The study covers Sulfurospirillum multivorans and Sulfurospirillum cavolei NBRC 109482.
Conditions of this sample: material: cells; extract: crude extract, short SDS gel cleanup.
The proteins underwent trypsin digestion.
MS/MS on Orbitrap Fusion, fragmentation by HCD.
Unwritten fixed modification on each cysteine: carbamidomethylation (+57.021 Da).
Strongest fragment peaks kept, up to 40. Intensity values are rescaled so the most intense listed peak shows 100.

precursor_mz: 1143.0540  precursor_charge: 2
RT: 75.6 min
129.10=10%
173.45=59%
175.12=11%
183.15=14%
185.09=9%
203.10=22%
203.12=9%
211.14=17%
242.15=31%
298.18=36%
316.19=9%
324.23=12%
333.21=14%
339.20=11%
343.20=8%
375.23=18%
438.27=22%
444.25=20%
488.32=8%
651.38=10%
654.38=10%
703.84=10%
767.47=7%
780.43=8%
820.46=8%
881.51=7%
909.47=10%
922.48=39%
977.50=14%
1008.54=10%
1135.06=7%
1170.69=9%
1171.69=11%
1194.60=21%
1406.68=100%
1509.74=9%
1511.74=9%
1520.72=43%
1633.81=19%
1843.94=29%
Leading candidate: QCDDQVTALVELNDLPEAVR
Conf.: 0.60
Close rivals: none close
Precursor neutral mass: 2284.093 Da
Ions assigned: 175.12 is y1, 1008.54 is y9-H2O